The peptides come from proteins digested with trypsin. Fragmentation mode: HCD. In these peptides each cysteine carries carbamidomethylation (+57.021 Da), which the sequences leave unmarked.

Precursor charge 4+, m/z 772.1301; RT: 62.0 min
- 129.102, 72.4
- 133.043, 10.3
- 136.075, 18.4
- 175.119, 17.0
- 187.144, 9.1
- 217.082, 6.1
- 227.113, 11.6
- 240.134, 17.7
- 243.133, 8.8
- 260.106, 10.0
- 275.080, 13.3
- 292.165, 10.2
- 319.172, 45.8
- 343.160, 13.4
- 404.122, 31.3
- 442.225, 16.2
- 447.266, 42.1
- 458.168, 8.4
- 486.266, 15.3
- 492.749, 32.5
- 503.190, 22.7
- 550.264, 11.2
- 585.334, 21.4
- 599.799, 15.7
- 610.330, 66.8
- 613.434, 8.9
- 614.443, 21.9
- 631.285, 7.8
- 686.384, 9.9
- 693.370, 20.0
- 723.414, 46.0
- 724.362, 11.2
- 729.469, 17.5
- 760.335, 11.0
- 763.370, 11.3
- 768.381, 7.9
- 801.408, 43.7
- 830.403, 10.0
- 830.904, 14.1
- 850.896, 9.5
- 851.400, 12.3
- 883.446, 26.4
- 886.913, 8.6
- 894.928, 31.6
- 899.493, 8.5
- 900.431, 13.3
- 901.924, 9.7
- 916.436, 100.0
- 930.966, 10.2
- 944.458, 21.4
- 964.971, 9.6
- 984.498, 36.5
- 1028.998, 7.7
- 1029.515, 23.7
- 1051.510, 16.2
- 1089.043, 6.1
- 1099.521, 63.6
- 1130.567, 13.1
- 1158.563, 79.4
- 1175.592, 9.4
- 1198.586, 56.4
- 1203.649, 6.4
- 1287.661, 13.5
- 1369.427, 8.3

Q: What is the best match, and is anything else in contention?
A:
  SRLEVTDDLEKVCNEVVDTCLYKGSR: confident

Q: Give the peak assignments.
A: C(cam) immonium 133.043, Y immonium 136.075, y1 175.119, internal-TD 217.082, b2-NH3 227.113, internal-LE 243.133, internal-VC 260.106, internal-CN 275.080, internal-YK 292.165, y3 319.172, internal-NEV 343.160, internal-CNE 404.122, y7++ 442.225, y4 447.266, b4 486.266, y8++ 492.749, internal-VCNE 503.190, y9++ 550.264, b5 585.334, y10++ 599.799, y5 610.330, b6 686.384, b12++ 693.370, y6 723.414, b7 801.408, b14++ 830.403, b14++ isotope 830.904, y14++ 850.896, y14++ isotope 851.400, y7 883.446, b15++ 894.928, y15++ 900.431, b8 916.436, b16++ 944.458, y8 984.498, y17++ 1028.998, b9 1029.515, b18++ 1051.510, y9 1099.521, a10 1130.567, b10 1158.563, y10 1198.586

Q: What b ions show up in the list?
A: b4, b5, b6, b7, b8, b9, b10, b12, b14, b15, b16 and b18.

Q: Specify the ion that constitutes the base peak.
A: Ion b8 is the peak at m/z 916.436: the first 8 residues (SRLEVTDD), charge 1+.

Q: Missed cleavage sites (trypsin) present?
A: 3 missed: after R2, K11 and K23.

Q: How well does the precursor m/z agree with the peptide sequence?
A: The mass error is +1.8 ppm, as the calculated m/z is 772.1287.